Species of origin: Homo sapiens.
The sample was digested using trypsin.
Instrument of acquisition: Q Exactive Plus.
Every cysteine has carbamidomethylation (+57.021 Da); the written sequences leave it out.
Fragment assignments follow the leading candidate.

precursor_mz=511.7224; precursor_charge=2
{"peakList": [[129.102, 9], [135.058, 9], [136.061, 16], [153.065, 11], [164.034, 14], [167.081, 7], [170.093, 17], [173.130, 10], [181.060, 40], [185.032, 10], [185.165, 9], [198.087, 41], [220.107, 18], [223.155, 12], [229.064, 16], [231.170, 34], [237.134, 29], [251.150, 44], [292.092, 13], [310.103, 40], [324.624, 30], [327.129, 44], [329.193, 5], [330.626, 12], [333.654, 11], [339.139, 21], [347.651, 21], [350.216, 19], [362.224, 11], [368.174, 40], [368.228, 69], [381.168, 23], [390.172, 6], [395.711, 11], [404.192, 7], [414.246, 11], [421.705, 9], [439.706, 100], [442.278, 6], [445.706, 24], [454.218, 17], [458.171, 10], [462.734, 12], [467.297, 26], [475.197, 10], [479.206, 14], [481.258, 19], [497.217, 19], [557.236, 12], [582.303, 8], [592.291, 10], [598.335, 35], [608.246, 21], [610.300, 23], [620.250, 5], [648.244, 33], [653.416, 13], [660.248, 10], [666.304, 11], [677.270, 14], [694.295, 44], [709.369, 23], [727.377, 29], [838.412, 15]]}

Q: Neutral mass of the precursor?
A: The value is 1021.430 Da, the product of (m/z − 1.00728) and 2.

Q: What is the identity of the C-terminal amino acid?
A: Valine, V.

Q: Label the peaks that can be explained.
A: b2-H3PO4 (198.087) | y2 (231.170) | b3-H3PO4 (327.129) | b6-H3PO4++ (347.651) | y3-H2O (350.216) | int. MVH (368.174) | y3 (368.228) | b7-H3PO4++ (404.192) | b4-H3PO4 (458.171) | prec-H3PO4++ (462.734) | y4 (467.297) | int. MVHL (481.258) | int. EMVH (497.217) | b5-H3PO4 (557.236) | y5 (598.335) | b6-H3PO4 (694.295) | y6-H2O (709.369) | y6 (727.377) | y7-NH3 (838.412)

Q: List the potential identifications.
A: S(ph)QEMVHLV
Estimated probability: 99%
Could also be: n/a

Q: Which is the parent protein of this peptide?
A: CD44 antigen (CD44, P16070), residues 706 to 713.